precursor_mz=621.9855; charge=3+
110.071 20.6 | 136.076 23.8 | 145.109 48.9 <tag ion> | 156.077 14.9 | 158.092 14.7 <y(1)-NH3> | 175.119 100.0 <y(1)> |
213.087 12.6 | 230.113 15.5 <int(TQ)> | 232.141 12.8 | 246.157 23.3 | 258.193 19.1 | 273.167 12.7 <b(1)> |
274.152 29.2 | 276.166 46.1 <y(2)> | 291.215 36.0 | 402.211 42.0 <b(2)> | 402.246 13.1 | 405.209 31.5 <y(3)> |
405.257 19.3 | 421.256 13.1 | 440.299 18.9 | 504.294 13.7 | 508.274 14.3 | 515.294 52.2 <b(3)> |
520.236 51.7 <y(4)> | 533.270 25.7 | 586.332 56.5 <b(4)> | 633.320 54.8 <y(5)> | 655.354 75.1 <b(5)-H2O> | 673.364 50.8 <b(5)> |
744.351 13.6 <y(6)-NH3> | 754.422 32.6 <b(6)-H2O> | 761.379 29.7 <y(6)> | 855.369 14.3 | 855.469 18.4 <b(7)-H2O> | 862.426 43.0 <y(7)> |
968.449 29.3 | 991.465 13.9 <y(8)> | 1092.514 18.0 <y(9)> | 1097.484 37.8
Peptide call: [iTRAQ4plex]-QEIASVTETQIDETR (firm)
Mods: an iTRAQ 4-plex tag on the N-terminus
Formula: C74[13C]3H130N21[15N]O31
Calculated mass: 1862.9343 Da
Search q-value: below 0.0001
Source protein: Dynein axonemal heavy chain 3 (Dnah3, Q8BW94)
Protein positions: 3244-3258
Neutral mass: 1862.935 Da
Order taken from the database: none

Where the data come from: The sample derives from Mus musculus. Sample conditions: material: sperm; itraq mix: Cmtm4 knockout and wild type. Digest: trypsin. The measurements were made on Q Exactive.